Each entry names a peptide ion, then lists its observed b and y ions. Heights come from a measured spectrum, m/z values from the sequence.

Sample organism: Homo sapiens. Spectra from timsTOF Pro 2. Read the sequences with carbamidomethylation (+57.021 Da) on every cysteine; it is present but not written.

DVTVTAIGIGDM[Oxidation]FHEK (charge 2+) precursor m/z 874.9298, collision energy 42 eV
1) '215.1026' '30' (b2)
2) '276.1554' '21' (y2)
3) '316.1503' '71' (b3)
4) '413.2143' '34' (y3)
5) '415.2187' '55' (b4)
6) '516.2664' '55' (b5)
7) '560.2827' '43' (y4)
8) '587.3035' '61' (b6)
9) '700.3876' '40' (b7)
10) '707.3181' '27' (y5)
11) '757.4091' '58' (b8)
12) '822.3451' '18' (y6)
13) '870.4931' '38' (b9)
14) '879.3665' '100' (y7)
15) '992.4506' '22' (y8)
16) '1049.4720' '68' (y9)
17) '1162.5562' '32' (y10)
18) '1233.5933' '27' (y11)
19) '1334.6409' '32' (y12)
20) '1336.6454' '28' (b13)
21) '1433.7094' '20' (y13)

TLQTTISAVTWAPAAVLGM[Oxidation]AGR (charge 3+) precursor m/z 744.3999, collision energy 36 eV
1) '343.1976' '44' (b3)
2) '444.2453' '19' (b4)
3) '450.2129' '24' (y4)
4) '479.7606' '52' (y10^2)
5) '507.2344' '46' (y5)
6) '515.2791' '63' (y11^2)
7) '545.2930' '73' (b5)
8) '608.3188' '19' (y12^2)
9) '620.3185' '100' (y6)
10) '658.3770' '19' (b6)
11) '719.3869' '43' (y7)
12) '743.8954' '66' (y15^2)
13) '745.4091' '86' (b7)
14) '790.4240' '45' (y8)
15) '816.4462' '23' (b8)
16) '861.4611' '17' (y9)
17) '894.4773' '18' (y18^2)
18) '915.5146' '49' (b9)
19) '958.5139' '95' (y10)
20) '1016.5623' '49' (b10)
21) '1029.5510' '48' (y11)
22) '1202.6416' '41' (b11)
23) '1215.6302' '37' (y12)
24) '1273.6787' '25' (b12)
25) '1316.6780' '9' (y13)
26) '1415.7463' '13' (y14)

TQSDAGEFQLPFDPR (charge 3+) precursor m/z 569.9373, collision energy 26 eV
1) '272.1717' '60' (y2)
2) '316.1635' '84' (y5^2)
3) '387.1987' '40' (y3)
4) '432.1725' '40' (b4)
5) '503.2096' '41' (b5)
6) '510.2691' '56' (y8^2)
7) '534.2671' '98' (y4)
8) '560.2311' '58' (b6)
9) '631.3198' '100' (y5)
10) '689.2737' '50' (b7)
11) '744.4039' '19' (y6)
12) '836.3421' '20' (b8)
13) '872.4625' '20' (y7)
14) '964.4007' '48' (b9)
15) '1019.5309' '48' (y8)
16) '1077.4847' '31' (b10)

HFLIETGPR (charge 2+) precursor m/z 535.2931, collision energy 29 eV
1) '285.1346' '57' (b2)
2) '398.2187' '20' (b3)
3) '430.2408' '31' (y4)
4) '511.3027' '14' (b4)
5) '559.2834' '14' (y5)
6) '640.3453' '18' (b5)
7) '672.3675' '55' (y6)
8) '785.4516' '100' (y7)
9) '932.5200' '77' (y8)

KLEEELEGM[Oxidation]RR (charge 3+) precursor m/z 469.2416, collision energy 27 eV
1) '268.1421' '100' (y4^2)
2) '389.2054' '75' (y6^2)
3) '453.7267' '18' (y7^2)
4) '518.2480' '90' (y8^2)
5) '535.2769' '18' (y4)
6) '582.7693' '55' (y9^2)
7) '629.3141' '47' (b5)
8) '639.3113' '57' (y10^2)
9) '742.3981' '15' (b6)
10) '928.4622' '49' (b8)

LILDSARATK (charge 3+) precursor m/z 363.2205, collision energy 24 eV
1) '317.1876' '49' (y6^2)
2) '374.7010' '66' (y7^2)
3) '431.2431' '20' (y8^2)
4) '475.2987' '33' (y4)
5) '546.3358' '46' (y5)
6) '633.3679' '72' (y6)
7) '748.3948' '100' (y7)
8) '861.4789' '40' (y8)

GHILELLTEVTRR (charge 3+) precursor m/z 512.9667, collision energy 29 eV
1) '308.1717' '50' (b3)
2) '421.2558' '29' (b4)
3) '432.2677' '34' (y3)
4) '494.3009' '68' (y8^2)
5) '550.2984' '42' (b5)
6) '558.8222' '62' (y9^2)
7) '615.3643' '100' (y10^2)
8) '663.3824' '75' (b6)
9) '671.9062' '76' (y11^2)
10) '761.4265' '37' (y6)
11) '874.5105' '6' (y7)
12) '1116.6372' '35' (y9)

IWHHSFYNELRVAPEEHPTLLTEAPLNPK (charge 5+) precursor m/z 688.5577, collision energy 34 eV
1) '284.6763' '86' (y5^2)
2) '358.2085' '49' (y3)
3) '437.2296' '28' (b3)
4) '471.2926' '63' (y4)
5) '568.3453' '53' (y5)
6) '574.2885' '61' (b4)
7) '607.7725' '55' (b9^2)
8) '639.3824' '40' (y6)
9) '647.3743' '65' (y12^2)
10) '661.3205' '25' (b5)
11) '715.9037' '79' (y13^2)
12) '742.3651' '65' (b11^2)
13) '768.4250' '87' (y7)
14) '808.3889' '23' (b6)
15) '827.4178' '50' (b13^2)
16) '869.4727' '54' (y8)
17) '875.9443' '29' (b14^2)
18) '893.4727' '78' (y16^2)
19) '940.4656' '29' (b15^2)
20) '982.5568' '25' (y9)
21) '1004.9869' '100' (b16^2)
22) '1073.5164' '85' (b17^2)
23) '1095.6409' '44' (y10)
24) '1196.6885' '11' (y11)

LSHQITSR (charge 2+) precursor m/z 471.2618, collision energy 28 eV
1) '338.1823' '53' (b3)
2) '363.1987' '69' (y3)
3) '476.2827' '56' (y4)
4) '579.3250' '43' (b5)
5) '604.3413' '100' (y5)
6) '680.3726' '25' (b6)
7) '741.4002' '23' (y6)
8) '828.4323' '37' (y7)

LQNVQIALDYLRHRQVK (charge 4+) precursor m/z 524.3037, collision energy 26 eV
1) '356.1928' '37' (b3)
2) '455.2613' '19' (b4)
3) '550.3278' '34' (y8^2)
4) '583.3198' '35' (b5)
5) '607.8412' '16' (y9^2)
6) '664.3833' '100' (y10^2)
7) '667.3998' '21' (y5)
8) '696.4039' '10' (b6)
9) '699.9019' '47' (y11^2)
10) '756.4439' '27' (y12^2)
11) '767.4410' '11' (b7)
12) '820.4732' '23' (y13^2)

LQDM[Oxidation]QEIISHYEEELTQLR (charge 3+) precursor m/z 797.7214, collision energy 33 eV
1) '288.2030' '75' (y2)
2) '504.2122' '40' (b4)
3) '517.3093' '61' (y4)
4) '590.7958' '40' (y9^2)
5) '659.3253' '100' (y10^2)
6) '702.8413' '73' (y11^2)
7) '759.3834' '86' (y12^2)
8) '759.4359' '23' (y6)
9) '761.3134' '61' (b6)
10) '881.3854' '62' (b14^2)
11) '888.4785' '45' (y7)
12) '944.4760' '56' (y15^2)
13) '987.4816' '61' (b8)
14) '1017.9937' '91' (y16^2)
15) '1074.5135' '49' (b9)
16) '1075.5072' '81' (y17^2)
17) '1180.5845' '36' (y9)

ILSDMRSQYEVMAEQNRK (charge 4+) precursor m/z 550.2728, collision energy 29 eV
1) '373.2012' '81' (y6^2)
2) '417.2568' '95' (y3)
3) '438.7214' '96' (y7^2)
4) '488.2556' '63' (y8^2)
5) '545.3154' '100' (y4)
6) '674.3580' '59' (y5)
7) '745.3951' '100' (y6)
8) '803.4080' '45' (b7)
9) '876.4356' '27' (y7)
10) '931.4666' '46' (b8)
11) '942.9382' '71' (y15^2)
12) '975.5040' '38' (y8)
13) '1223.5725' '65' (b10)
14) '1482.7006' '54' (y12)

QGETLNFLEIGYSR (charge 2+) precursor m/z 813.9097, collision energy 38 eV
1) '315.1299' '100' (b3)
2) '416.1776' '17' (b4)
3) '425.2143' '42' (y3)
4) '482.2358' '78' (y4)
5) '529.2617' '53' (b5)
6) '595.3198' '75' (y5)
7) '643.3046' '40' (b6)
8) '724.3624' '60' (y6)
9) '790.3730' '56' (b7)
10) '837.4465' '67' (y7)
11) '903.4570' '24' (b8)
12) '984.5149' '49' (y8)
13) '1032.4996' '19' (b9)
14) '1098.5579' '60' (y9)
15) '1145.5837' '68' (b10)
16) '1211.6418' '8' (y10)
17) '1312.6896' '49' (y11)
18) '1441.7322' '35' (y12)

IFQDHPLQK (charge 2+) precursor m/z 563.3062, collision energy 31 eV
1) '261.1598' '26' (b2)
2) '388.2554' '44' (y3)
3) '389.2183' '18' (b3)
4) '485.3082' '100' (y4)
5) '504.2453' '29' (b4)
6) '622.3671' '51' (y5)
7) '641.3042' '21' (b5)
8) '737.3940' '50' (y6)
9) '738.3569' '35' (b6)
10) '851.4410' '37' (b7)
11) '865.4526' '74' (y7)
12) '979.4996' '9' (b8)
13) '1012.5211' '32' (y8)